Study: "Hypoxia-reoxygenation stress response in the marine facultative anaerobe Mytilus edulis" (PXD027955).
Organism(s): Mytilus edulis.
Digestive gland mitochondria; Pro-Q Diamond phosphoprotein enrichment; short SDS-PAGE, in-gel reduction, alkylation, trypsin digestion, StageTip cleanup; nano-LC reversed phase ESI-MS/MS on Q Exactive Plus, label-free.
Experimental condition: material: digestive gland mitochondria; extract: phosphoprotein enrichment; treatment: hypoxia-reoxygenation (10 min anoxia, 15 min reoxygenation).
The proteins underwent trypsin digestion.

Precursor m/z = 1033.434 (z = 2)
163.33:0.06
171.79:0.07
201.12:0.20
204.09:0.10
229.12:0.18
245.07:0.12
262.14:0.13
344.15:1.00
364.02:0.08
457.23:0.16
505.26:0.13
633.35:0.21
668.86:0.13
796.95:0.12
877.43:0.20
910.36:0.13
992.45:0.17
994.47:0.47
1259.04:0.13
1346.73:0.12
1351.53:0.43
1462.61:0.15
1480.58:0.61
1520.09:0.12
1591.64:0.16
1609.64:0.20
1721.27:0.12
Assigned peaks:
262.14: y2
505.26: y4
633.35: y5
877.43: y7
992.45: y8
1351.53: y11
1480.58: y12
1609.64: y13
229.12: b2
344.15: b3
457.23: b4
1591.64: y13-H2O
910.36: y15-H2O++
201.12: a2
245.07: int. ED
First choice: VEDLEEDDEDEDKDKDK - very high
PTMs: none
Calculated monoisotopic mass: 2064.8495 Da
Matched intensity: 71%
Bond coverage: 10 of 16
Measured neutral mass: 2064.853 Da